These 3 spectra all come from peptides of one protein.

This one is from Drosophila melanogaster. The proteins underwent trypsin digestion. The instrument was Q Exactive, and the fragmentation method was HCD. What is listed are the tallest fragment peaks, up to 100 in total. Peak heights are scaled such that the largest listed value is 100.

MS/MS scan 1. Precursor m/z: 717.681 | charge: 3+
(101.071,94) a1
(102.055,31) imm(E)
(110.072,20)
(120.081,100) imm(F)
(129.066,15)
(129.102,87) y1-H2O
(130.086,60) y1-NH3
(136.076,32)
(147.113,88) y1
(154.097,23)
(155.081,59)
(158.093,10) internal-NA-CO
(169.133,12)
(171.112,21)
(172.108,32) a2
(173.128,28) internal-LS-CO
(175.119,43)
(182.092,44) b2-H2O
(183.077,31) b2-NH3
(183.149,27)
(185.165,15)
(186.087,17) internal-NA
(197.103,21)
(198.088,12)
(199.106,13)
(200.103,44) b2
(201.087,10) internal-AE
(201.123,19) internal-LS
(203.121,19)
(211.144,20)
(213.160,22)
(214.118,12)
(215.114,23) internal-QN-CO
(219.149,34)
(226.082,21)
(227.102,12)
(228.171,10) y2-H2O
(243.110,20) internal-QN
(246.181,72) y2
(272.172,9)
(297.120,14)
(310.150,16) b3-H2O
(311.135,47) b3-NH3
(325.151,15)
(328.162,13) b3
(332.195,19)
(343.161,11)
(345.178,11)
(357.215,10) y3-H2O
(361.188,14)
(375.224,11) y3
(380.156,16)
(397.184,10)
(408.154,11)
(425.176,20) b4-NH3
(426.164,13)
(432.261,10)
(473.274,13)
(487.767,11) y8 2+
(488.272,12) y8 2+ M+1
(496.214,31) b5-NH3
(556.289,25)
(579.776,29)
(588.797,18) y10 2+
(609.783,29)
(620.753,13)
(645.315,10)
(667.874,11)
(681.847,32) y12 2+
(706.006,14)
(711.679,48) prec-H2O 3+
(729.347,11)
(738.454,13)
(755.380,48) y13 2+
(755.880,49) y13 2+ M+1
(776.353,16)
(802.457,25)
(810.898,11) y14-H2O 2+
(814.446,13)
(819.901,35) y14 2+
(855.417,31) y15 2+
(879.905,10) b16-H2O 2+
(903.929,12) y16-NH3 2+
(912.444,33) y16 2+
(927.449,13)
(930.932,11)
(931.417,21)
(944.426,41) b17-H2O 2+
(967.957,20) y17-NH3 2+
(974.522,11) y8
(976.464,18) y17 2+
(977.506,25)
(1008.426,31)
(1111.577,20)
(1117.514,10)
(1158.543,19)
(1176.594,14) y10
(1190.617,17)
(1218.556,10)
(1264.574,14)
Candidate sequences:
1. QAQNAEFSVSDRDLSQEVK, 99%

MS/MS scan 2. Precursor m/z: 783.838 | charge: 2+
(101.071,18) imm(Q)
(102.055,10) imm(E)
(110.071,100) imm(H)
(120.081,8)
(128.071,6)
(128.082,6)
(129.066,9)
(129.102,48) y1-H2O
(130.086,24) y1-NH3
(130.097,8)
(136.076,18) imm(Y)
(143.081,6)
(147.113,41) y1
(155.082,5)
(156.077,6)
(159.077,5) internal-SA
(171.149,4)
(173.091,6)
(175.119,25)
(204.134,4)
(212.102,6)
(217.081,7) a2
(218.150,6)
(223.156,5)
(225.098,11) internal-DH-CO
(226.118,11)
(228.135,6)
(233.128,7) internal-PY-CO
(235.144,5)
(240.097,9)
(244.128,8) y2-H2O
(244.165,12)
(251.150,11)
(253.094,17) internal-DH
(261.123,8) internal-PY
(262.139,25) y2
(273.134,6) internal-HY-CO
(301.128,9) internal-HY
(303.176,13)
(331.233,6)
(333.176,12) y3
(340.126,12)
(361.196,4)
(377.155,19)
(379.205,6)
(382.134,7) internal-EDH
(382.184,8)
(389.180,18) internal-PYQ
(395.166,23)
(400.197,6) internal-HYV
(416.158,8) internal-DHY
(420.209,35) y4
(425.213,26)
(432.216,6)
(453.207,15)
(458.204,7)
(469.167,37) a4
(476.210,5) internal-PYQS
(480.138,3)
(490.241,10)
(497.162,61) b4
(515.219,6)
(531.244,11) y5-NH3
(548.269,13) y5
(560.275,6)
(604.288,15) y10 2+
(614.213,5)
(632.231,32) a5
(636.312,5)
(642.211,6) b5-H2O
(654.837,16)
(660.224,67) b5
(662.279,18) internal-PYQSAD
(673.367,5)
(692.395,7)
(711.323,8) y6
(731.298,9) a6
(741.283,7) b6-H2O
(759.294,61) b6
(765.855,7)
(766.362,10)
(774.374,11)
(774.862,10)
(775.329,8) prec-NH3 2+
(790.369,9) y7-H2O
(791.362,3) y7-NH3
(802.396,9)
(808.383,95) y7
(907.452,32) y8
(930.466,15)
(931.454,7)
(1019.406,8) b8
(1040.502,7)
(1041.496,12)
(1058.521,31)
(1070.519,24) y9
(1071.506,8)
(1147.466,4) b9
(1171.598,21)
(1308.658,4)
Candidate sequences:
1. DEDHYVPYQSADK, 99%

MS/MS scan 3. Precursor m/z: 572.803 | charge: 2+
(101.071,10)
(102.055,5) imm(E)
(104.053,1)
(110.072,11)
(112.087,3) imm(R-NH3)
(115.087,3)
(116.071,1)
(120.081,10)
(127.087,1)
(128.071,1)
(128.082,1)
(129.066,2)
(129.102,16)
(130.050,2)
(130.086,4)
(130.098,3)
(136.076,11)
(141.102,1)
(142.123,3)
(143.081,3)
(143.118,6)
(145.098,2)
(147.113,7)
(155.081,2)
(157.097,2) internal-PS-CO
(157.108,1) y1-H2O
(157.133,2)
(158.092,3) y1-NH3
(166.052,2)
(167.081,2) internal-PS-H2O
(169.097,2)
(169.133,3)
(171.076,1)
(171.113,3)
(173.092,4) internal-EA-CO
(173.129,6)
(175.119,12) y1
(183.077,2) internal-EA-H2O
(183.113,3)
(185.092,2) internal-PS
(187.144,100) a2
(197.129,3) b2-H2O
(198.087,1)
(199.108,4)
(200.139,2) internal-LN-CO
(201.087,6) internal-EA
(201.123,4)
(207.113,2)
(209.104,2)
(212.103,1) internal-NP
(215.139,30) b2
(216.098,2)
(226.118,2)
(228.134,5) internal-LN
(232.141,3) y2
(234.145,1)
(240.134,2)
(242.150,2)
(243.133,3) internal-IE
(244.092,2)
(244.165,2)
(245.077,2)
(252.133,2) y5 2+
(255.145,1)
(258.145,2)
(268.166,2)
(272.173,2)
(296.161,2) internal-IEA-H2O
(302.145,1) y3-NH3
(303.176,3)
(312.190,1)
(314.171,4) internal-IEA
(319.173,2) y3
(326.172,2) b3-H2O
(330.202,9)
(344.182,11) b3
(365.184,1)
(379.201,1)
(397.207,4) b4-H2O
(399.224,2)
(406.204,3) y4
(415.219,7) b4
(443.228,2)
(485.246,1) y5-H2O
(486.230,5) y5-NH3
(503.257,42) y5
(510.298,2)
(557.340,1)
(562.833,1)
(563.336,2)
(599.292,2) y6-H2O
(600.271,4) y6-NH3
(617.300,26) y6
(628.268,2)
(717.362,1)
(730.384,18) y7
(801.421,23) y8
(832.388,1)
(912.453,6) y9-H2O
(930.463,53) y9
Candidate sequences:
1. TIEALNPSSGR, 99%

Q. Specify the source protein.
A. ATP-dependent RNA helicase DDX54 (CG6994, Q8SY39).

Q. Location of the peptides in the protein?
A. TIEALNPSSGR (574-584), DEDHYVPYQSADK (628-640), QAQNAEFSVSDRDLSQEVK (654-672).

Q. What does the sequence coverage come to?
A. 43 out of 827 residues (5%).